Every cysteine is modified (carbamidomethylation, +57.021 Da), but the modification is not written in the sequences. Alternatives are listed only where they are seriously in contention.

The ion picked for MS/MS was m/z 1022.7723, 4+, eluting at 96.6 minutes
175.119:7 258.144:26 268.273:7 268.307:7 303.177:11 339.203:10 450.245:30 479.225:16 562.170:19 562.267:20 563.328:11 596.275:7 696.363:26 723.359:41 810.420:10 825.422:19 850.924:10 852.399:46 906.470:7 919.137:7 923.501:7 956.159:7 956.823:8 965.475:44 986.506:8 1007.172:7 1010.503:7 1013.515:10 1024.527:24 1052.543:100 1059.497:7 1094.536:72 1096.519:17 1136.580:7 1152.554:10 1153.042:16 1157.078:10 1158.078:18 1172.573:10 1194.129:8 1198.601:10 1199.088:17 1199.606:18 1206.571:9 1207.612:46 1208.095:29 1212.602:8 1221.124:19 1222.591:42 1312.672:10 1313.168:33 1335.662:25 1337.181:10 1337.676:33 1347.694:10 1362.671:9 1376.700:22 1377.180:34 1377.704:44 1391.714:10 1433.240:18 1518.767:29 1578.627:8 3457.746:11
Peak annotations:
- y(1), 175.12
- y(2), 303.18
- y(3), 450.25
- y(4), 563.33
- y(5), 723.36
- y(6), 852.40
- y(7), 965.48
- y(8), 1094.54
- y(9), 1222.59
- y(10), 1335.66
- b(9), 810.42
- b(10), 923.50
- b(11), 1052.54
- b(15), 1391.71
- b(15)++, 696.36
- b(23)++, 1157.08
- b(24)++, 1207.61
- b(26)++, 1312.67
- b(27)++, 1376.70
- b(28)++, 1433.24
- b(10)-NH3, 906.47
- b(24)-H2O++, 1198.60
- b(24)-NH3++, 1199.09
- internal PLQ, 339.20
- internal PGNAQQ, 596.28
- b(26)++ isotope, 1313.17
Matches:
* SRPQGAVGGLEPGNAQQPNVHAFTPLQLQELECIFQR via the M+1 peak: highly likely, 90%
Modifications: only the fixed ones
Formula: C178H280N54O55S
Calculated monoisotopic mass: 4086.0494 Da
Explained intensity: 54%
Source protein: Rhox homeobox family member 2B (RHOXF2B, P0C7M4)
Location: 119-155
Organism: Homo sapiens

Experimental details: Derived from Homo sapiens. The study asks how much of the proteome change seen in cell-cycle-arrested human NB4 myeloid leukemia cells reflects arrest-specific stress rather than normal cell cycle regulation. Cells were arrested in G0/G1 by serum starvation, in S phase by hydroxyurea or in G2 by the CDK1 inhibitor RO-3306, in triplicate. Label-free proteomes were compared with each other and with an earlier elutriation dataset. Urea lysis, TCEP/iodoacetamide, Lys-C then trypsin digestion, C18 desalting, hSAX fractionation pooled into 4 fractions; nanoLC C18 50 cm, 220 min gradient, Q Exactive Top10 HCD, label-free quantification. Sample details: strain: NB4; material: cells; medium: RPMI-1640; method: label-free nanoLC-MS/MS, Q Exactive, Top10 HCD. The fragments were produced by HCD.